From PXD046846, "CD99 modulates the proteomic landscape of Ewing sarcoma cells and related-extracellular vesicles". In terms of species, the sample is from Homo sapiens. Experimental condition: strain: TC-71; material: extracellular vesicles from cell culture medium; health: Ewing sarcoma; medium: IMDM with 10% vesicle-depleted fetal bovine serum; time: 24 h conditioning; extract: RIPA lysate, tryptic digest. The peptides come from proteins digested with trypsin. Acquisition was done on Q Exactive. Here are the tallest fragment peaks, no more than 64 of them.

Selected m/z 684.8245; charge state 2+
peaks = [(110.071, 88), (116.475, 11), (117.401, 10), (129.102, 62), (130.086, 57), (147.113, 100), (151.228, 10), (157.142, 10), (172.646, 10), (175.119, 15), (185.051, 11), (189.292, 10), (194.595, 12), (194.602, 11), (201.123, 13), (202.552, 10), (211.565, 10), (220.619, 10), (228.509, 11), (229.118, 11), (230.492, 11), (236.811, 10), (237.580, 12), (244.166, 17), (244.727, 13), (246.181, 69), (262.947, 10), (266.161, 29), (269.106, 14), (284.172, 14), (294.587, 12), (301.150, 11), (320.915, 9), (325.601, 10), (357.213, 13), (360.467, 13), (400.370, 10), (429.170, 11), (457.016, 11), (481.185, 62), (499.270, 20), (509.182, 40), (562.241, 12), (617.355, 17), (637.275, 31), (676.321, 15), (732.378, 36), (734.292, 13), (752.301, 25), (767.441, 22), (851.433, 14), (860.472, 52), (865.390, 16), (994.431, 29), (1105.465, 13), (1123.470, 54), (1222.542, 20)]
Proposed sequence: (-17.03)-QEMHKDLEEVK [0.99]
Mods: cyclisation to pyroglutamate on the N-terminus | Molecular formula: C58H93N15O21S | Theoretical neutral mass: 1367.6391 Da | Error: -3.4 ppm | Intensity explained: 72% | Bonds covered: 8 of 10 | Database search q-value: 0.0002 | Protein match: Apolipoprotein A-I (APOA1, P15497) | Position in protein: 107-117 | Taxon: Bos taurus | Observed mass: 1367.634 Da
Marked peaks: 110.071 -> H immonium, 129.102 -> y1-H2O+, 130.086 -> y1-NH3+, 147.113 -> y1+, 201.123 -> int. DL-CO, 229.118 -> int. DL, 246.181 -> y2+, 266.161 -> int. HK, 269.106 -> int. MH, 357.213 -> y3-H2O+, 481.185 -> a4+, 499.270 -> y8++, 509.182 -> b4+, 562.241 -> b9++, 617.355 -> y5+, 637.275 -> b5+, 676.321 -> parent-NH3++, 732.378 -> y6+, 734.292 -> b6-H2O+, 752.301 -> b6+, 860.472 -> y7+, 865.390 -> b7+, 994.431 -> b8+, 1105.465 -> b9-H2O+, 1123.470 -> b9+, 1222.542 -> b10+